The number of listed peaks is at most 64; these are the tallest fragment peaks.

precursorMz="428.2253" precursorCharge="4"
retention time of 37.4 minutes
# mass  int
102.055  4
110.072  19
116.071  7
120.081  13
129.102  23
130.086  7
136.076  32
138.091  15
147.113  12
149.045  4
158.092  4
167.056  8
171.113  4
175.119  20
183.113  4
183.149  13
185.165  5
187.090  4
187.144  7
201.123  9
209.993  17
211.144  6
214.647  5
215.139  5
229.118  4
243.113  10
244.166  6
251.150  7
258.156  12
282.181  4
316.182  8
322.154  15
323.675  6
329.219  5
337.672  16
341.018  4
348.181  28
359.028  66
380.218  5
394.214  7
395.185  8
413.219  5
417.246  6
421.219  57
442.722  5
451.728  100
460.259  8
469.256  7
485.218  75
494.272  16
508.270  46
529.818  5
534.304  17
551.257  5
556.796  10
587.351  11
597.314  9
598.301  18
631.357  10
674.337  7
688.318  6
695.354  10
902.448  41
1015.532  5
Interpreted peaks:
* 102.055 = imm E
* 158.092 = y1-NH3
* 175.119 = y1
* 229.118 = y4-NH3²⁺
* 442.722 = y8-H2O²⁺
* 451.728 = y8²⁺
* 508.270 = y9²⁺
* 902.448 = y8
* 1015.532 = y9
Peptide: (pyro)-QDLLLEIGLEEMPAR
Conf.: 60%
Also possible: none in contention
Precursor neutral mass: 1708.872 Da

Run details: The material is from Bacillus subtilis subsp. subtilis str. 168. Sample conditions: strain: 168; material: cell debris (insoluble fraction); treatment: in-cell crosslinking with DSSO; fraction: SCX 17-21. Protease: trypsin. The instrument used was Q Exactive HF.